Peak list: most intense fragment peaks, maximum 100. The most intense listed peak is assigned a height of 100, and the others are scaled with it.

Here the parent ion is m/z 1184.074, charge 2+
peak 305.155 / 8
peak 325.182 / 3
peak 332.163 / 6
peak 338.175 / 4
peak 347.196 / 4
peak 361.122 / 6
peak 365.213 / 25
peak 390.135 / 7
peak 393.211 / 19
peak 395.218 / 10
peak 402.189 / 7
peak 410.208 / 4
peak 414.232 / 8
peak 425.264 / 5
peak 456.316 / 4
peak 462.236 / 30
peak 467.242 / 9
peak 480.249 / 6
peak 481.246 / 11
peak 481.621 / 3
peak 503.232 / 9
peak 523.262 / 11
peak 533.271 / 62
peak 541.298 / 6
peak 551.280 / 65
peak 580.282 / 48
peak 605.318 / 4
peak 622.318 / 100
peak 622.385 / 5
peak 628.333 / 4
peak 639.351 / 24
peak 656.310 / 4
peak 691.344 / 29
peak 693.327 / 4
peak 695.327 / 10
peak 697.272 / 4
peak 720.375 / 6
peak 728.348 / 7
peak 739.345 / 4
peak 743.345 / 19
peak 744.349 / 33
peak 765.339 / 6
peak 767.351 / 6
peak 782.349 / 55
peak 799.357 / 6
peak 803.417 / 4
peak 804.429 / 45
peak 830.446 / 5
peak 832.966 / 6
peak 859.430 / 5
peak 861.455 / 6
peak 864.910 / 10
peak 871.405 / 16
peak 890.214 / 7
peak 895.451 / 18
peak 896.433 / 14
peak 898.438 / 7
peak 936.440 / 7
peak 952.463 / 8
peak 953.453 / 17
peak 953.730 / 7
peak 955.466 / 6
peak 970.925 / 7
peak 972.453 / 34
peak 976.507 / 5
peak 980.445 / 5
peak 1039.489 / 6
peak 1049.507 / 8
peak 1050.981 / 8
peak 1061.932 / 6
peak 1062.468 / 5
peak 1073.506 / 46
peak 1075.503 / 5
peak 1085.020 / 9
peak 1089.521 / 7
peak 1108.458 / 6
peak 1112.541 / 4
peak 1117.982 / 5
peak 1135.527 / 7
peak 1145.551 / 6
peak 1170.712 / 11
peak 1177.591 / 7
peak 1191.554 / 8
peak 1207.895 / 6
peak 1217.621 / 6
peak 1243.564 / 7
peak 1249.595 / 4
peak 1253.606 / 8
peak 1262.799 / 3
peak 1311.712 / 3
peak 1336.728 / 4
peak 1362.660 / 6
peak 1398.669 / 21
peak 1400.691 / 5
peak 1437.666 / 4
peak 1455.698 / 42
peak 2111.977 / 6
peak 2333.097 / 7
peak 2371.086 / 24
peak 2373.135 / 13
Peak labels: y4 at 523.262, y5 at 580.282, y6 at 743.345, y7 at 871.405, y8 at 972.453, y9 at 1073.506, y12 at 1398.669, y13 at 1455.698, y13^2 at 728.348, y15^2 at 864.910, b7 at 639.351, y13-H2O at 1437.666, b4-NH3 at 393.211, b5-NH3 at 480.249, b6-NH3 at 551.280, b7-NH3 at 622.318, b8-NH3 at 782.349, b9-NH3 at 895.451, b10-NH3 at 952.463, b11-NH3 at 1049.507
Candidates:
1. QPALSAAC(+57.02)LGPEVTTQYGGQYR, probability 0.90
Theoretical neutral mass: 2366.1325 Da; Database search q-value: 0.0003; Protein match: Acylamino-acid-releasing enzyme (APEH, P13798); Order not fixed by the main ion series: Q1-A7, C8-L9, P11-V13, G19-R22

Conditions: Sample organism: Homo sapiens. The proteins had been digested by trypsin. Spectra from timsTOF Pro. Charge deconvolution was applied to those fragments whose charge was readable.